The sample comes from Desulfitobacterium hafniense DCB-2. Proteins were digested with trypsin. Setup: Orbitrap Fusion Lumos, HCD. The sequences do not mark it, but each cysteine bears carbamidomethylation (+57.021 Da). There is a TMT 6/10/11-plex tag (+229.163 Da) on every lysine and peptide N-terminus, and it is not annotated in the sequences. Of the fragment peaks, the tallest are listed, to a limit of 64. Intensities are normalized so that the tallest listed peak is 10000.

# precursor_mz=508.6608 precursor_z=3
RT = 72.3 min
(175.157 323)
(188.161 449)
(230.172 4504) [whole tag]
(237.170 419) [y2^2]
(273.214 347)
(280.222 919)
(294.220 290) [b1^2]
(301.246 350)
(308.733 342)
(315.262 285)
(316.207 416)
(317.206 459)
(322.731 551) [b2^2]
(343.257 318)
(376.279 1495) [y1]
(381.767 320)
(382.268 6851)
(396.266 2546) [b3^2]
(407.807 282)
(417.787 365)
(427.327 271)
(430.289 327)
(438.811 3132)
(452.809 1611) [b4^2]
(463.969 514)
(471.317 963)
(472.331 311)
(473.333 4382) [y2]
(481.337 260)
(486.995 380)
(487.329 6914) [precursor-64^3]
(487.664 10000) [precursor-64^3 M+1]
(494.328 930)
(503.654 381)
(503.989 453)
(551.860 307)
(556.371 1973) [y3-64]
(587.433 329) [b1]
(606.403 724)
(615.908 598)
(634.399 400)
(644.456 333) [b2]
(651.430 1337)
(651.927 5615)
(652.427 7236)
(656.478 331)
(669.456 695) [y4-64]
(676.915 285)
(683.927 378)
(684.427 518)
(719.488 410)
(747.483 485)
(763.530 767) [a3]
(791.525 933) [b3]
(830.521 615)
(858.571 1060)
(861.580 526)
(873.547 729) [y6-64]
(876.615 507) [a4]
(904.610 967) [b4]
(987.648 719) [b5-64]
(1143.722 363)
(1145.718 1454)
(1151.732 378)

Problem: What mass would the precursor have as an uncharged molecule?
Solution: Multiplying (m/z − 1.00728) by 3 gives a neutral mass of 1522.961 Da.

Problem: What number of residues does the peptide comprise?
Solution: Peptide length = 7 residues.

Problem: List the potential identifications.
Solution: KGFLM(ox)PK
Est. probability: 0.99
Could also be: none found